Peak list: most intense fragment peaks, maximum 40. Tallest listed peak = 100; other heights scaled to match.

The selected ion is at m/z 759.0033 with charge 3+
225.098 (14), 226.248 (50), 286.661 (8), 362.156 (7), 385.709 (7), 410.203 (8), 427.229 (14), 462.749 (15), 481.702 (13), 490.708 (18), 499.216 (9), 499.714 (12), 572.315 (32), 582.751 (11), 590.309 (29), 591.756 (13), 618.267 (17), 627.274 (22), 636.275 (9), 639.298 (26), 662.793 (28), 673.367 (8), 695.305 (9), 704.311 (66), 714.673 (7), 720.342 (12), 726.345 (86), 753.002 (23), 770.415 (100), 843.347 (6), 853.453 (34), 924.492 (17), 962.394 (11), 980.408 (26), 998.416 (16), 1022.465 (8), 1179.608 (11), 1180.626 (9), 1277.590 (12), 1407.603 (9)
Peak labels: 572.315 y6, 286.661 y6^2, 673.367 y7, 770.415 y8, 385.709 y8^2, 1022.465 y10, 1277.590 y13, 639.298 y13^2, 225.098 b2, 362.156 b3, 499.216 b4, 636.275 b5, 998.416 b9, 499.714 b9^2, 591.756 b11^2, 627.274 b12^2, 662.793 b13^2, 853.453 y9-H3PO4, 427.229 y9-H3PO4^2, 924.492 y10-H3PO4, 462.749 y10-H3PO4^2, 1179.608 y13-H3PO4, 590.309 y13-H3PO4^2, 618.267 b5-H2O, 980.408 b9-H2O, 490.708 b9-H2O^2, 582.751 b11-H2O^2, 1407.603 b14-H3PO4, 704.311 b14-H3PO4^2, 843.347 b16-H2O^2, 726.345 p-H3PO4^3, 753.002 p-H2O^3
Candidate: HSHHHSSSTPSAAT[Phospho]PTPTAGAR (0.99)
Theoretical neutral mass: 2273.9927 Da
Share of listed intensity explained: 86%
Bonds covered: 11 of 21
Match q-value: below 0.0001
Neutral mass: 2273.988 Da
Residues the ladder does not order: H1-S2, S6-T9, P10-S11, P17-R22

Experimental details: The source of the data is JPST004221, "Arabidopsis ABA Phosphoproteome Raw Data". Organism of origin: Arabidopsis thaliana. Experimental condition: strain: Col-0; genotype: wild type; material: shoot; treatment: abscisic acid (ABA); dose: 50 µM; time: 90 min; extract: phosphopeptide enrichment (HAMMOC). Protease used: trypsin. MS/MS on Q Exactive, fragmentation by HCD.